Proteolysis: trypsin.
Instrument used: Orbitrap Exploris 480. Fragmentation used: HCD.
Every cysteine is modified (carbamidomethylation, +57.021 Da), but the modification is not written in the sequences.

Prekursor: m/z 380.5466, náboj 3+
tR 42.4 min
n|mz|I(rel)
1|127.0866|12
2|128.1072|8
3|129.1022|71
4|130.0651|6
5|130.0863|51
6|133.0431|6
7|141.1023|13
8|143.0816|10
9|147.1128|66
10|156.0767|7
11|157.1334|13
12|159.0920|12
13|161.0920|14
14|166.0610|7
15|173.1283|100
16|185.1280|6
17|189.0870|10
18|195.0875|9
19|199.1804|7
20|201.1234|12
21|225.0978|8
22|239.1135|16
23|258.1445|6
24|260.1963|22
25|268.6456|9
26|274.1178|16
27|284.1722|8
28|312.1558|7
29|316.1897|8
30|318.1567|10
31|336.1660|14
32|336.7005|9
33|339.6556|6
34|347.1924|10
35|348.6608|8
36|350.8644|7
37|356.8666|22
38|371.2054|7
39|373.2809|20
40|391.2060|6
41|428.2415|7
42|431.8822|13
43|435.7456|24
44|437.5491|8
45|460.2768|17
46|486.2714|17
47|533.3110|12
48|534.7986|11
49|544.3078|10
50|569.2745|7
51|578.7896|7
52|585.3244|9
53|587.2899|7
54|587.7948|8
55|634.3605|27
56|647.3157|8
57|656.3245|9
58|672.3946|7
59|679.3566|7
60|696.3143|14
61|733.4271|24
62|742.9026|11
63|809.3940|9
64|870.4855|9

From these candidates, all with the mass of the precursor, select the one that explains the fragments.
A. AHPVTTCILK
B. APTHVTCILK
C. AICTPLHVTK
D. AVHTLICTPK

B, that is, APTHVTCILK. The b and y ions that match come to 6 for A, 10 for B, 3 for C and 2 for D.

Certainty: high, 99%
Assignments: y1-H2O = 129.1022 | y1-NH3 = 130.0863 | C(cam) immonium = 133.0431 | a2 = 141.1023 | y1 = 147.1128 | y2 = 260.1963 | int(PTH-H2O) = 318.1567 | int(PTH) = 336.1660 | y9+++ = 356.8666 | y3 = 373.2809 | y7++ = 435.7456 | y8++ = 486.2714 | y4 = 533.3110 | y9++ = 534.7986 | y5 = 634.3605 | int(PTHVTC) = 696.3143 | y6 = 733.4271 | y7 = 870.4855